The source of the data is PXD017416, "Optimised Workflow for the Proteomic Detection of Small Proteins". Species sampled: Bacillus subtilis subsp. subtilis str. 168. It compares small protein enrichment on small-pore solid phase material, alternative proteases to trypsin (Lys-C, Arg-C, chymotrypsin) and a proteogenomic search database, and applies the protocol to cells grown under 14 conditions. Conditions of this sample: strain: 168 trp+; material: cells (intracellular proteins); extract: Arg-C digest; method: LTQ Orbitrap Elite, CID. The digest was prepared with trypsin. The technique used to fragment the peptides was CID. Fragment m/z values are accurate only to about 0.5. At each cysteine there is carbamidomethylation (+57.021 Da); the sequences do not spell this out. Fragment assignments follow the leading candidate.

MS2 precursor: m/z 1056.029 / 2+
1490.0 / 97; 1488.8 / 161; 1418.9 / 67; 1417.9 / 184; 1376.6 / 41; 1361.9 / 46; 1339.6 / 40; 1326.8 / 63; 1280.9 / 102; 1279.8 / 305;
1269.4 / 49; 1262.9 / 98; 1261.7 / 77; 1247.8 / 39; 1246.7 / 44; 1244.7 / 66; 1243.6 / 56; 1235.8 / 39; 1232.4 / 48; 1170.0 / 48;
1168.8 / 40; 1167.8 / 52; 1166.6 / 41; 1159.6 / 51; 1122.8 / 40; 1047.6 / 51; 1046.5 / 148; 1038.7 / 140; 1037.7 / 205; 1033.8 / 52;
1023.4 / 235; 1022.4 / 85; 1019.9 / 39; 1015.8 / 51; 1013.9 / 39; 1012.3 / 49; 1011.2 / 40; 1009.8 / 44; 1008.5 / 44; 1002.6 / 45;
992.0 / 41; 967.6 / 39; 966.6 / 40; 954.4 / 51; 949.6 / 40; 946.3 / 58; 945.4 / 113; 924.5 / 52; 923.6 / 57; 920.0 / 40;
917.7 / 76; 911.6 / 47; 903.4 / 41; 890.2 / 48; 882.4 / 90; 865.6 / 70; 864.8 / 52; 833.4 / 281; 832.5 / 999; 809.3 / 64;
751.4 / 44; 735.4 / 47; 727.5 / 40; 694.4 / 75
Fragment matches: 832.5 (y7) | 1279.8 (b12) | 833.4 (y7 iso1) | 1417.9 (y13) | 1488.8 (y14) | 1046.5 (y9) | 945.4 (y8) | 1280.9 (b12 iso1) | 1262.9 (b12-NH3) | 1490.0 (y14 iso1) | 1261.7 (b12-H2O) | 694.4 (b6) | 865.6 (b8) | 1418.9 (y13 iso1) | 946.3 (y8 iso1) | 1159.6 (y10) | 735.4 (y6) | 1246.7 (y11) | 751.4 (b7) | 1166.6 (b11) | 1376.6 (b13) | 1247.8 (y11 iso1)
Top hit: TYTEKAGNSITIPGFLENR
How sure: 0.90
Mods: none | Molecular formula: C93H147N25O31 | Monoisotopic mass: 2110.0695 Da | Bonds covered: 9 of 18 | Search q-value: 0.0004 | From protein: High-affinity proline transporter PutP (putP, P94392) | Taxon: Bacillus subtilis | Neutral mass: 2110.043 Da